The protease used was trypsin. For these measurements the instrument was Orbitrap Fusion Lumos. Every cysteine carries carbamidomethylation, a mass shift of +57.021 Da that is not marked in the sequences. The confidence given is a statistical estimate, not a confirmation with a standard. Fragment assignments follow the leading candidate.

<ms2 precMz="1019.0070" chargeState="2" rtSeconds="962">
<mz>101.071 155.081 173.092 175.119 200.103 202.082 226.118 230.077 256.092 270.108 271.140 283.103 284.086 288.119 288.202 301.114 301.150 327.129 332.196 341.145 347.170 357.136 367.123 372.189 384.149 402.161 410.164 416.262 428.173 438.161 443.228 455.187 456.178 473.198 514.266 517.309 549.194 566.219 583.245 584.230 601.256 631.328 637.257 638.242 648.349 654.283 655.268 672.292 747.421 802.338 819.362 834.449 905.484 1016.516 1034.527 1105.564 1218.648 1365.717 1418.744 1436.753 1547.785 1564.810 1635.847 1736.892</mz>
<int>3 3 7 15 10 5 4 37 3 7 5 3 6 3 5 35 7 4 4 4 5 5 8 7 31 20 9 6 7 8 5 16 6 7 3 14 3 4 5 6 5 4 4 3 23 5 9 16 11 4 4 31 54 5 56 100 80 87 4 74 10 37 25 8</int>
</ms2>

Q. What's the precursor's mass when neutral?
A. In daltons, 2035.999, from (m/z − 1.00728) × 2.

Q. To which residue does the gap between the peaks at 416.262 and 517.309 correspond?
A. Difference 101.047, in line with threonine (T) (residue mass 101.048).

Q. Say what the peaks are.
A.
- y1 +R, 175.119
- y2 +L, 288.202
- y3 +Q, 416.262
- y4 +T, 517.309
- y5 +M, 648.349
- y6 +V, 747.421
- y7 +S, 834.449
- y8 +A, 905.484
- y9 +E, 1034.527
- y10 +A, 1105.564
- y11 +L, 1218.648
- y12 +F, 1365.717
- y13 +A, 1436.753
- y14 +Q, 1564.810
- y15 +A, 1635.847
- y16 +T, 1736.892
- b2 +ND, 230.077
- b3 +A, 301.114
- b4 +T, 402.161
- b5 +A, 473.198
- b6 +Q, 601.256
- b7 +A, 672.292
- b8 +F, 819.362
- y5-NH3, 631.328
- y9-H2O, 1016.516
- y13-H2O, 1418.744
- y14-NH3, 1547.785
- b3-H2O, 283.103
- b3-NH3, 284.086
- b4-H2O, 384.149
- b5-H2O, 455.187
- b6-H2O, 583.245
- b6-NH3, 584.230
- b7-H2O, 654.283
- b7-NH3, 655.268
- b8-NH3, 802.338
- a2, 202.082
- AT-H2O internal, 155.081
- AT internal, 173.092
- AQ internal, 200.103
- DAT-H2O internal, 270.108
- AQA internal, 271.140
- DAT internal, 288.119
- TAQ internal, 301.150
- AFL internal, 332.196
- QAF internal, 347.170
- ATAQ internal, 372.189
- Q immonium, 101.071

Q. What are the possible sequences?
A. {"NDATAQAFLAEASVMTQLR": "confident, 99%"}

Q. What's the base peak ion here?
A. m/z 1105.564 is identified as y10, representing the last 10 residues (AEASVMTQLR), charge 1+.

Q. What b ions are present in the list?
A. b2, b3, b4, b5, b6, b7 and b8.

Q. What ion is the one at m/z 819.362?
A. The peak at m/z 819.362 is the ion b8, which here means the first 8 residues (NDATAQAF), charge 1+.